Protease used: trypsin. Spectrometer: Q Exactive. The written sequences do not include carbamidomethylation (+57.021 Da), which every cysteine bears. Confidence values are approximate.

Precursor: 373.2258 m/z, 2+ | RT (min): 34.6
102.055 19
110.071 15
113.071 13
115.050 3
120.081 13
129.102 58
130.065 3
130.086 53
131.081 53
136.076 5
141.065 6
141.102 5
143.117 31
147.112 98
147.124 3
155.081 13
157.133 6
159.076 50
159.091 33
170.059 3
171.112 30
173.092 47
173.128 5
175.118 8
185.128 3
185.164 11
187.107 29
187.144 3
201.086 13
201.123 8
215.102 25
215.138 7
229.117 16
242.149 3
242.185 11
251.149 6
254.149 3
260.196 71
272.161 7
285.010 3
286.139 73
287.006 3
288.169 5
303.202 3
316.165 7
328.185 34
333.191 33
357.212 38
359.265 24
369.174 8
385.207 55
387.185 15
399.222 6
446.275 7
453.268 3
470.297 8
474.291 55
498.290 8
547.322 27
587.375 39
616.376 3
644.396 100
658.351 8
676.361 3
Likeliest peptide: TGLDVIK
Reliability: confident
Modified residues: none
Elemental formula: C33H60N8O11
Monoisotopic mass: 744.4382 Da
Backbone bonds with an ion: 6 of 6
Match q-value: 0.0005
Annotated peaks:
m/z 129.102: y1-H2O
m/z 130.086: y1-NH3
m/z 131.081: a2
m/z 141.065: b2-H2O
m/z 143.117: GL-CO internal
m/z 147.112: y1
m/z 159.076: b2
m/z 171.112: GL internal
m/z 187.107: DV-CO internal
m/z 201.123: LD-CO internal
m/z 215.102: DV internal
m/z 229.117: LD internal
m/z 242.185: y2-H2O
m/z 254.149: b3-H2O
m/z 260.196: y2
m/z 272.161: b3
m/z 286.139: GLD internal
m/z 328.185: LDV internal
m/z 359.265: y3
m/z 369.174: b4-H2O
m/z 385.207: GLDV internal
m/z 387.185: b4
m/z 474.291: y4
m/z 587.375: y5
m/z 644.396: y6